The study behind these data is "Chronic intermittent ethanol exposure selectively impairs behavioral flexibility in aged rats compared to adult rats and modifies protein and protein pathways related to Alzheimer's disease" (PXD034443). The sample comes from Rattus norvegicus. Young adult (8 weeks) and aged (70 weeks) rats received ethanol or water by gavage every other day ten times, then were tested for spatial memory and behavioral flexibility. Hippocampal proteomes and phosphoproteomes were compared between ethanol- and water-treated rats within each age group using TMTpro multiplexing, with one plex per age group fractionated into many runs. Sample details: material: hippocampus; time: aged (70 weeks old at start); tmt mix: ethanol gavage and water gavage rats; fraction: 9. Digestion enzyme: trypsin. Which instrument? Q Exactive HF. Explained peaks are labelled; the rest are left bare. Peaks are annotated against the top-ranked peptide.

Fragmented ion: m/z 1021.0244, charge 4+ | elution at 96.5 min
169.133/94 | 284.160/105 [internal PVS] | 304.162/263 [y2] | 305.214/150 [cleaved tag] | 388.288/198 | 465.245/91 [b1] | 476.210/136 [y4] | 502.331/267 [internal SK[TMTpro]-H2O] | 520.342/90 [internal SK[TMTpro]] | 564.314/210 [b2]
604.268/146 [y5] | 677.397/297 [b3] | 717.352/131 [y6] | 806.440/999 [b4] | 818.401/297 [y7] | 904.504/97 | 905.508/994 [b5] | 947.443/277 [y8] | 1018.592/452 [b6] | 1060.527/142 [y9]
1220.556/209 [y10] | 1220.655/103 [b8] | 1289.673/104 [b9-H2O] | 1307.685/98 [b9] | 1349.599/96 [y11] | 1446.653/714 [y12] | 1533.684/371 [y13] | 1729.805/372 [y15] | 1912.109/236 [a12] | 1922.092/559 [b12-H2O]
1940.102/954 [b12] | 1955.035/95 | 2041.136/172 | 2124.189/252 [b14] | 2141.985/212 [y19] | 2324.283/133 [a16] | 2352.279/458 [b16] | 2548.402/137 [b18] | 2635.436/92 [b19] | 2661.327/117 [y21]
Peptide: [TMTpro]-C[Carbamidomethyl]VLEVISDSLSK[TMTpro]PSPMPVSPEC[Carbamidomethyl]LETLQGDER - 0.99
Modified residues: a TMTpro tag on the N-terminus, carbamidomethylation on C1, a TMTpro tag on K12 and carbamidomethylation on C22 | Molecular formula: C162[13C]14H292N40[15N]4O59S3 | Monoisotopic mass: 4080.0715 Da | Cleavages seen: 23 of 30 | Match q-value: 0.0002 | Protein: Chromogranin-A (Chga, P10354) | Residues: 35-65 | Species: Rattus norvegicus | Residues the ladder does not order: S7-D8, S11-K12, P13-S14, P15-M16, P17-V18, G28-D29, E30-R31